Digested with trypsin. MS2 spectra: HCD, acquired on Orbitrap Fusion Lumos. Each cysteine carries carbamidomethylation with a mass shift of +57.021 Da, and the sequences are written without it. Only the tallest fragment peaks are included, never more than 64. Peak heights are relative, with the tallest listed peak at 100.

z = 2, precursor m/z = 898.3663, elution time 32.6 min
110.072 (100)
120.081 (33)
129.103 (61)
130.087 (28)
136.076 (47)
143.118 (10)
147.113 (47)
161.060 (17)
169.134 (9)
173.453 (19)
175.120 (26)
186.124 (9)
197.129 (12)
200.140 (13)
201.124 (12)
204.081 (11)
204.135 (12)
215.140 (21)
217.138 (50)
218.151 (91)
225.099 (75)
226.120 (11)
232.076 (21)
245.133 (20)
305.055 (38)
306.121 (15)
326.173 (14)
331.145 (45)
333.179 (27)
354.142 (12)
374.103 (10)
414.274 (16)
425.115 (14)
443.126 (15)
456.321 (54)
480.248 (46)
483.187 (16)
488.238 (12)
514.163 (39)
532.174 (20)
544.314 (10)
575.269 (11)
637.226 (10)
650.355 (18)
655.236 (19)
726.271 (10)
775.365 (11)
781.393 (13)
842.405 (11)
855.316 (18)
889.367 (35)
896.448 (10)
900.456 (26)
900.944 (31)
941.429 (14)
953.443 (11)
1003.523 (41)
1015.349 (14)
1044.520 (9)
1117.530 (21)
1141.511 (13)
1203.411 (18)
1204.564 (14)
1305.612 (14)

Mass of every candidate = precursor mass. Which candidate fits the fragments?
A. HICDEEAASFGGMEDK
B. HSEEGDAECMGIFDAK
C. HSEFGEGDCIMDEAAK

The answer is B. Count the b and y ions that match: 2 for A, 16 for B and 4 for C.

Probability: 99%
Peak identities:
mz,ion
110.072,H immonium
218.151,y2
225.099,b2
129.103,y1-H2O
147.113,y1
480.248,y4
889.367,prec-H2O(2+)
120.081,F immonium
130.087,y1-NH3
333.179,y3
655.236,b6
650.355,y6
1203.411,b11
855.316,b8
483.187,b4
941.429,y8
1015.349,b9
1141.511,y10
200.140,y2-H2O
781.393,y7
201.124,y2-NH3
354.142,b3
726.271,b7
637.226,b6-H2O